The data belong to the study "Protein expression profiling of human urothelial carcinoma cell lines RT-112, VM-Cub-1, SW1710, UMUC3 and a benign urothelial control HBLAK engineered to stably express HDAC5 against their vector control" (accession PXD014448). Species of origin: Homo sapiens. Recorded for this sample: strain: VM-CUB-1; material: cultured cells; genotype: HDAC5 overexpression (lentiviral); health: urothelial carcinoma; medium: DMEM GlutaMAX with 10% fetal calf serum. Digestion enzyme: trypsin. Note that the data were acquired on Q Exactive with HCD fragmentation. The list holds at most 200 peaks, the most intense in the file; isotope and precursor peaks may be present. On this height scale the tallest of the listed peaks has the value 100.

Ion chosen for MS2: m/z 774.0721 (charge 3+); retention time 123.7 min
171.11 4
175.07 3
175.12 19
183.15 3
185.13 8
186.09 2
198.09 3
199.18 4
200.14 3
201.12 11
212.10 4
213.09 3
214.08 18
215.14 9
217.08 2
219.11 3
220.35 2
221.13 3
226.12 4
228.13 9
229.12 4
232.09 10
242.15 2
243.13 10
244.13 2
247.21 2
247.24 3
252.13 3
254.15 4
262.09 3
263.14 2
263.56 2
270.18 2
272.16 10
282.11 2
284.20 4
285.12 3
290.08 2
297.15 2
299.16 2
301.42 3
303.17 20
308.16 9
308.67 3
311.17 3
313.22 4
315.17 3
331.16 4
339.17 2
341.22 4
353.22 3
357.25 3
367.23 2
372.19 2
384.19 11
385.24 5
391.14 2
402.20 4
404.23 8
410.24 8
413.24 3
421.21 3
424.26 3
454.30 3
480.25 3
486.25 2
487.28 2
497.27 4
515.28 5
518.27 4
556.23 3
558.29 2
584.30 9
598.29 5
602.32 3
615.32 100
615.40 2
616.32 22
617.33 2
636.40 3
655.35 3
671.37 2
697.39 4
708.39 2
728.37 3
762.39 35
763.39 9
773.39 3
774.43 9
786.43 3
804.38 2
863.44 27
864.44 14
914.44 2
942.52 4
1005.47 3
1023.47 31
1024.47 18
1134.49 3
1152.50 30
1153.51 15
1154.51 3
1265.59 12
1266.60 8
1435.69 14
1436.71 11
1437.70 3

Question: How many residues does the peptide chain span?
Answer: A total of 23 residues.

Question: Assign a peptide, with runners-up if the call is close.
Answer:
  SSGVALSIAVGLLEC[Carbamidomethyl]TFPNTGAR | 99%

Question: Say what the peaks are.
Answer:
171.11: internal VA
175.07: b2
175.12: y1
185.13: internal AL
201.12: internal LS
212.10: internal PN
214.08: b3-H2O
215.14: internal LE-CO
226.12: internal SGV-H2O
228.13: internal GVA
232.09: b3
243.13: internal LE
244.13: internal SGV
254.15: internal ALS-H2O
262.09: internal C[Carbamidomethyl]T
270.18: internal VGL
272.16: internal ALS
284.20: internal VAL
290.08: internal EC[Carbamidomethyl]
299.16: y6-H2O²⁺
303.17: a4
308.16: y6²⁺
308.67: y6²⁺ 13C
315.17: internal SGVA
331.16: b4
341.22: internal GVAL
384.19: b5-H2O
385.24: internal ALSI
402.20: b5
404.23: y4
413.24: internal GLLE
497.27: b6-H2O
515.28: b6
518.27: y5
584.30: b7-H2O
598.29: y6-NH3
602.32: b7
615.32: y6
616.32: y6 13C
617.33: y6 13C2
697.39: b8-H2O
762.39: y7
763.39: y7 13C
786.43: b9
863.44: y8
864.44: y8 13C
942.52: b11
1005.47: y9-H2O
1023.47: y9
1024.47: y9 13C
1134.49: y10-H2O
1152.50: y10
1153.51: y10 13C
1154.51: y10 13C2
1265.59: y11
1266.60: y11 13C
1435.69: y13
1436.71: y13 13C
1437.70: y13 13C2

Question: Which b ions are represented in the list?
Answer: b2, b3, b4, b5, b6, b7, b9 and b11.

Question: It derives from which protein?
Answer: Protein transport protein Sec23A (SEC23A, Q15436), residues 263 to 285.

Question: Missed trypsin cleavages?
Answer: Zero.

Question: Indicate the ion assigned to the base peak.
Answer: Assignment for m/z 615.32: y6, i.e. the last 6 residues (PNTGAR), charge 1+.